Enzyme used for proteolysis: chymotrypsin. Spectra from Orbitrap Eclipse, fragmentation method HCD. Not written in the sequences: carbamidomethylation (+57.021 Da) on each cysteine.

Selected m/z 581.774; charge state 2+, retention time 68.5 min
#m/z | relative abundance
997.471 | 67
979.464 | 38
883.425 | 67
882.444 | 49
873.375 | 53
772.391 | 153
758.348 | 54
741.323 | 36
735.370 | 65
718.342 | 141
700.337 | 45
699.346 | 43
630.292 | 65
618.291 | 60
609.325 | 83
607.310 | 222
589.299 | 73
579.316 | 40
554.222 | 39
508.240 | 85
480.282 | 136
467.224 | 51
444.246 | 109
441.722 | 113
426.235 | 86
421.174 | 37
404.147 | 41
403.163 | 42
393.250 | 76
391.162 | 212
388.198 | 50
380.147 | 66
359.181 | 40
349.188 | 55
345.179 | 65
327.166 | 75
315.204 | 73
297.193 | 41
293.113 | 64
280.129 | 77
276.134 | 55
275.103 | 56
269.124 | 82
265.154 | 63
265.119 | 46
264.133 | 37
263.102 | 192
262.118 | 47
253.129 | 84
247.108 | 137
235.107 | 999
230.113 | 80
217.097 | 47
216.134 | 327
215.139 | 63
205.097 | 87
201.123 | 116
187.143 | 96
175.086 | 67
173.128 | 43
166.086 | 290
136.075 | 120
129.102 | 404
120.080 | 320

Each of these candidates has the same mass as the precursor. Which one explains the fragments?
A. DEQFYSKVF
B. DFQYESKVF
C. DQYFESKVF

Answer: B

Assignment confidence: 0.99
Peak annotations:
120.080 → Imm-F
136.075 → Imm-Y
166.086 → y1
216.134 → int SK
235.107 → a2
263.102 → b2
265.119 → int YE-28
265.154 → y2
275.103 → int YE-18
276.134 → int FQ
293.113 → int YE
297.193 → int SKV-18
315.204 → int SKV
327.166 → int ESK-18
345.179 → int ESK
380.147 → int YES
391.162 → b3
393.250 → y3
403.163 → int QYE-18
421.174 → int QYE
441.722 → y7-18^2+
444.246 → int ESKV
480.282 → y4
508.240 → int YESK
554.222 → b4
609.325 → y5
772.391 → y6
882.444 → y7-18
883.425 → y7-17
979.464 → b8-18
997.471 → b8